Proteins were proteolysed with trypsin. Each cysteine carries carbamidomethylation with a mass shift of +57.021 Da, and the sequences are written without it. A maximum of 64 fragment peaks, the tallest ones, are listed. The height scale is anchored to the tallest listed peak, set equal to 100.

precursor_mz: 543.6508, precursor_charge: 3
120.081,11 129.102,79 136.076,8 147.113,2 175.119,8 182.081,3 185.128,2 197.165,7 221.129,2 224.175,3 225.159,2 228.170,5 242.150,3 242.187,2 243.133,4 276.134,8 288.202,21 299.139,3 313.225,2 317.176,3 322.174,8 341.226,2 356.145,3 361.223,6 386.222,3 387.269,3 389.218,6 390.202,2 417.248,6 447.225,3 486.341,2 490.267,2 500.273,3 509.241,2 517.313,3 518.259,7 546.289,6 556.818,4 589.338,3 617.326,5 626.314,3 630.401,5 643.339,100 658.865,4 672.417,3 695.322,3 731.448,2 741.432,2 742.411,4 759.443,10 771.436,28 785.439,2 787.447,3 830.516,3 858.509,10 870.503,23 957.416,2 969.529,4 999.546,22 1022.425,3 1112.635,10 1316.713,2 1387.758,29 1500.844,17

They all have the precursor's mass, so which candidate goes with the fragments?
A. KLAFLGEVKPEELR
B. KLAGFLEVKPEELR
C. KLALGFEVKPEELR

Final answer: B, KLAGFLEVKPEELR.

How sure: 99%
Fragment ions:
175.119 → y1
288.202 → y2
417.248 → y3
546.289 → y4
643.339 → y5
322.174 → y5²⁺
771.436 → y6
386.222 → y6²⁺
870.503 → y7
999.546 → y8
500.273 → y8²⁺
1112.635 → y9
556.818 → y9²⁺
1316.713 → y11
658.865 → y11²⁺
1387.758 → y12
1500.844 → y13
242.187 → b2
313.225 → b3
517.313 → b5
630.401 → b6
759.443 → b7
858.509 → b8
626.314 → y5-NH3
224.175 → b2-H2O
225.159 → b2-NH3
741.432 → b7-H2O
742.411 → b7-NH3
731.448 → a7
830.516 → a8
185.128 → int LA
228.170 → int VK
242.150 → int LAG
243.133 → int LE
276.134 → int AGF
356.145 → int PEE
389.218 → int LAGF
390.202 → int FLE
447.225 → int GFLE
120.081 → imm F